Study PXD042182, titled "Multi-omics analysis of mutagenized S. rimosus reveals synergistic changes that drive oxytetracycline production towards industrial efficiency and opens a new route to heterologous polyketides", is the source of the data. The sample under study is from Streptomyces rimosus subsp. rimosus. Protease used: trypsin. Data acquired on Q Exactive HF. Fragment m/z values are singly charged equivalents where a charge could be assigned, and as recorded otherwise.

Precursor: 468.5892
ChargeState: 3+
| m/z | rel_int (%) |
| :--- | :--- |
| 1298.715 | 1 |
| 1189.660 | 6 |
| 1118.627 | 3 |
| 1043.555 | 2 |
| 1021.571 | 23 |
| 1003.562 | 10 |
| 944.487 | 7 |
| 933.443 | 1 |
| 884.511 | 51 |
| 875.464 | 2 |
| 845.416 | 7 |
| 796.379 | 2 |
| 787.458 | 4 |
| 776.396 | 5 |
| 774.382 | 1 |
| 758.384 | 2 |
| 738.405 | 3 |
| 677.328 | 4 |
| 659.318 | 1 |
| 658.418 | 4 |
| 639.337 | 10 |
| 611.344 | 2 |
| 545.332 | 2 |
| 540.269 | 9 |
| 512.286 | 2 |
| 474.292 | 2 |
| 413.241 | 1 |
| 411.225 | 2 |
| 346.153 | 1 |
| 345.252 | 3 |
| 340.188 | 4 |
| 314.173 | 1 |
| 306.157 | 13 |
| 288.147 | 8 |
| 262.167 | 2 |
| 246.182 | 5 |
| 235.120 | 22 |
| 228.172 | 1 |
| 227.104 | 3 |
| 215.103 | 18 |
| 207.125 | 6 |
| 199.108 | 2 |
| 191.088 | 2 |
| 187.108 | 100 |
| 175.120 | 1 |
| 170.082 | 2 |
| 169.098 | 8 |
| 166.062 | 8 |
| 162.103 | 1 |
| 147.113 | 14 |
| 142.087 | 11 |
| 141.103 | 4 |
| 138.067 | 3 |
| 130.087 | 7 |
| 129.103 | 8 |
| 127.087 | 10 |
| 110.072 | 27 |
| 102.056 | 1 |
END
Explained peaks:
* 147.113 = y1
* 246.182 = y2
* 345.252 = y3
* 474.292 = y4
* 545.332 = y5
* 658.418 = y6
* 787.458 = y7
* 884.511 = y8
* 1021.571 = y9
* 1118.627 = y10
* 1189.660 = y11
* 215.103 = b2
* 129.103 = y1-H2O
* 130.087 = y1-NH3
* 228.172 = y2-H2O
* 1003.562 = y9-H2O
* 187.108 = a2
* 141.103 = int AP-CO
* 169.098 = int AP
* 199.108 = int PE-CO
* 207.125 = int PH-CO
* 227.104 = int PE
* 235.120 = int PH
* 306.157 = int APH
* 314.173 = int ELA
* 340.188 = int PEL
* 411.225 = int PELA
* 413.241 = int LAEV
* 540.269 = int PELAE
* 639.337 = int PELAEV
* 102.056 = imm. E
* 110.072 = imm. H
Putative peptide: DVAPHPELAEVVK, 99%
Modified residues: none | Error: +0.1 ppm | Bond coverage: 11 of 12 | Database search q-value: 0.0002 | Source protein: Endonuclease YhcR (yhcR2, A0ABY3ZAI3) | Species: Streptomyces rimosus | Observed mass: 1402.746 Da | Order not fixed by the main ion series: D1-V2